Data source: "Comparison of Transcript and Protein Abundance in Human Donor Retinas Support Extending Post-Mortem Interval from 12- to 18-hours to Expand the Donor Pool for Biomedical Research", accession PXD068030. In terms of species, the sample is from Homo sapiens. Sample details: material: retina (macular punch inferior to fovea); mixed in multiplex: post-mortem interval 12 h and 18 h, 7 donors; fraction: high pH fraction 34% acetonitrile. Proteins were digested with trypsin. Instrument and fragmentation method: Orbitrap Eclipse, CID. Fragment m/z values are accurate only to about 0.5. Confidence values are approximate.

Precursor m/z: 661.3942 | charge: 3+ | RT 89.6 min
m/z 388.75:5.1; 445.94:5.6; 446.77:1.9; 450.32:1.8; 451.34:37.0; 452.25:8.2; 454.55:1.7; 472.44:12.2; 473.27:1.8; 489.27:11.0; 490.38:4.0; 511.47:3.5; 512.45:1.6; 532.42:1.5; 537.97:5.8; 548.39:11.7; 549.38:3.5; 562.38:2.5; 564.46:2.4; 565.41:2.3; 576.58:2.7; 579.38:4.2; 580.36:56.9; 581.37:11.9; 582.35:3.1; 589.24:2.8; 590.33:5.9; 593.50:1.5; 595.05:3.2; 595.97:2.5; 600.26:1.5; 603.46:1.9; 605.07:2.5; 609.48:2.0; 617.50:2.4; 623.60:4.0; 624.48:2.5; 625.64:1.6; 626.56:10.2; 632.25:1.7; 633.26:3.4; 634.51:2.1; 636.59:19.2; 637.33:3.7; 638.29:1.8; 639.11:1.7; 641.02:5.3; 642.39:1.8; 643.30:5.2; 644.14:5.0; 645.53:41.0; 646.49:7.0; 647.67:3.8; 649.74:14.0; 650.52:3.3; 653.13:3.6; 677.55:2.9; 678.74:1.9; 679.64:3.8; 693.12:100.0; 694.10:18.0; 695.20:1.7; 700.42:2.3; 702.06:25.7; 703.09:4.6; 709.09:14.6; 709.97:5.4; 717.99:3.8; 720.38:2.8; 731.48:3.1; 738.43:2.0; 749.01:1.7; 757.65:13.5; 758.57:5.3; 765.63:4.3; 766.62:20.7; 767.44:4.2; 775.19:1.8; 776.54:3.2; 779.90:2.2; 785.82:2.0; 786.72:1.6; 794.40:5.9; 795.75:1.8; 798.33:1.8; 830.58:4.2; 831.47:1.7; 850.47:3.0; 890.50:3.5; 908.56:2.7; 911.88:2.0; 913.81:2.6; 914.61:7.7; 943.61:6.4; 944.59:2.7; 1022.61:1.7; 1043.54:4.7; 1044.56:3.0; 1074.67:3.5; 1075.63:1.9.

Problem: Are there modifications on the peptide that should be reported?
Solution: Yes. On the peptide: a TMTpro tag on the N-terminus and a TMTpro tag on K12.

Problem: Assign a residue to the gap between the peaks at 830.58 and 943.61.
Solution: Peak-to-peak difference 113.03; matches leucine or isoleucine (L/I), residue mass 113.08.

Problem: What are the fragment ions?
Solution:
y1: 451.34
y2: 580.36
y4: 794.40
y5: 908.56
b2: 489.27
b5: 830.58
b6: 943.61
b6²⁺: 472.44
b7: 1074.67
b9²⁺: 645.53
b10²⁺: 702.06
b11²⁺: 766.62
y2-H2O: 562.38
y5-H2O: 890.50
b9-H2O²⁺: 636.59
b10-H2O²⁺: 693.12
b11-H2O²⁺: 757.65
y1 13C: 452.25
b2 13C: 490.38
y2 13C: 581.37
b5 13C: 831.47
b6 13C: 944.59
b7 13C: 1075.63

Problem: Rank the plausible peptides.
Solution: [+304.2071]-AIPPFIMNTLEK[+304.2071] (0.99)

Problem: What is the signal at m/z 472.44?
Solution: m/z 472.44 corresponds to b6²⁺, i.e. the first 6 residues (AIPPFI), charge 2+.